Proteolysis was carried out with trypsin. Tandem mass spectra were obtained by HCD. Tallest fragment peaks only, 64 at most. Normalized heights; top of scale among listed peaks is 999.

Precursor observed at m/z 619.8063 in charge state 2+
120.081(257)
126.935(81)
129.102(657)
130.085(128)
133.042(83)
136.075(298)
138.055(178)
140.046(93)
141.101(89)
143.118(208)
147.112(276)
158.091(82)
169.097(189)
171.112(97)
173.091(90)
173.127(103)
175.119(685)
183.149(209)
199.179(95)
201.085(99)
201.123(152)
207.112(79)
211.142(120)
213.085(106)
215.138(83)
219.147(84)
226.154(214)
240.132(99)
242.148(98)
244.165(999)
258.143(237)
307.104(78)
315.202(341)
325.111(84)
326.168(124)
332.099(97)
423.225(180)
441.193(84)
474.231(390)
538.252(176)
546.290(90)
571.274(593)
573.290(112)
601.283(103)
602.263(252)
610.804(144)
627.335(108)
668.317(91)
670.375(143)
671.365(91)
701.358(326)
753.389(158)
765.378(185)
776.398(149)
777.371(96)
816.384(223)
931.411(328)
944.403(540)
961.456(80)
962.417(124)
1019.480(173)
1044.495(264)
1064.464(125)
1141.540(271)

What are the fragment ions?
- y1, 175.119
- y4, 474.231
- y7, 701.358
- y8, 816.384
- y9, 931.411
- y10, 1044.495
- y11, 1141.540
- y11 2+, 571.274
- b4, 423.225
- b5, 538.252
- b8, 765.378
- y1-NH3, 158.091
- precursor-H2O 2+, 610.804

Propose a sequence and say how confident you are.
PPLDDGAVPSDR
Est. probability: 99%

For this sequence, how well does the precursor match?
The m/z should be 619.8042 in theory, so the error is +3.4 ppm.

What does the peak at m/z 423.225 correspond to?
The ion b4 accounts for m/z 423.225: the first 4 residues (PPLD), charge 1+.